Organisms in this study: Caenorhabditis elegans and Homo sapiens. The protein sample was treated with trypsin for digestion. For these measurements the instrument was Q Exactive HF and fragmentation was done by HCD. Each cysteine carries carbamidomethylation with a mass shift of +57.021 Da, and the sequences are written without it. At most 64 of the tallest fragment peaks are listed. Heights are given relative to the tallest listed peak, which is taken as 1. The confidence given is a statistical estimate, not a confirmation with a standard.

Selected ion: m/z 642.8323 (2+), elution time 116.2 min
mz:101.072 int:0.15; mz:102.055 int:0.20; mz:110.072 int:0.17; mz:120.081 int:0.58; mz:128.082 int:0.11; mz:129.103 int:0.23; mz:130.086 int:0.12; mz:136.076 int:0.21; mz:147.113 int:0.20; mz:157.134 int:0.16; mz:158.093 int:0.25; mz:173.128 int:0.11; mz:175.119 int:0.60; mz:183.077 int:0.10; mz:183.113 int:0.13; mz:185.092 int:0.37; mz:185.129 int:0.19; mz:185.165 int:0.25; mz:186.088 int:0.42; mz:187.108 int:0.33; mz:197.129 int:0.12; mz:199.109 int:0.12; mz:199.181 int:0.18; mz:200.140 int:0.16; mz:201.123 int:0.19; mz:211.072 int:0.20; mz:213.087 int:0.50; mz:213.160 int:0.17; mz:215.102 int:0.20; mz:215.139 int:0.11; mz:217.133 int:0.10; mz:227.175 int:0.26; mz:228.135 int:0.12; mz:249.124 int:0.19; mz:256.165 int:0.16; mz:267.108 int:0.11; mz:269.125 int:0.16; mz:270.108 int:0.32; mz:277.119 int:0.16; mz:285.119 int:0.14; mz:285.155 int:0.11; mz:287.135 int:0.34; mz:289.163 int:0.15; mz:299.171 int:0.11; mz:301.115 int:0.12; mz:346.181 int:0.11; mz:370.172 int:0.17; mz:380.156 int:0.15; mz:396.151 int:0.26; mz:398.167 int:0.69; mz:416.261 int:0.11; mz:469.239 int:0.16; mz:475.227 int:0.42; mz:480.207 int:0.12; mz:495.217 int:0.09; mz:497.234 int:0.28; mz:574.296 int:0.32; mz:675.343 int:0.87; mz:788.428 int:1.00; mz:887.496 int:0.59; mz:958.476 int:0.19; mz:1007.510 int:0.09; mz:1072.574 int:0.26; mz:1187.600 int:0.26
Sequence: PDGQVITVGNER
Conf.: near certain, 99%
Close rivals: n/a
PTMs: none
Monoisotopic mass: 1283.6470 Da
Error: +2.4 ppm
Backbone bonds with an ion: 9 of 11
Termini: one end was not made by the enzyme
Order not shown by the fragments: G9-E11
Matched peaks: [(101.07, "immonium Q"), (102.06, "immonium E"), (158.09, "y1-NH3+"), (173.13, "int. TV-CO"), (175.12, "y1+"), (183.11, "int. TV-H2O"), (185.09, "a2+"), (185.17, "int. VI-CO"), (186.09, "int. GQ"), (197.13, "int. IT-H2O"), (200.14, "int. QV-CO"), (201.12, "int. TV"), (213.09, "b2+"), (213.16, "int. VI"), (215.14, "int. IT"), (228.14, "int. QV"), (270.11, "b3+"), (285.16, "int. GQV"), (287.14, "y2-NH3+"), (301.12, "int. DGQ"), (370.17, "a4+"), (380.16, "b4-H2O+"), (398.17, "b4+"), (469.24, "a5+"), (475.23, "y4+"), (480.21, "b5-NH3+"), (497.23, "b5+"), (574.30, "y5+"), (675.34, "y6+"), (788.43, "y7+"), (887.50, "y8+"), (1072.57, "y10+"), (1187.60, "y11+")]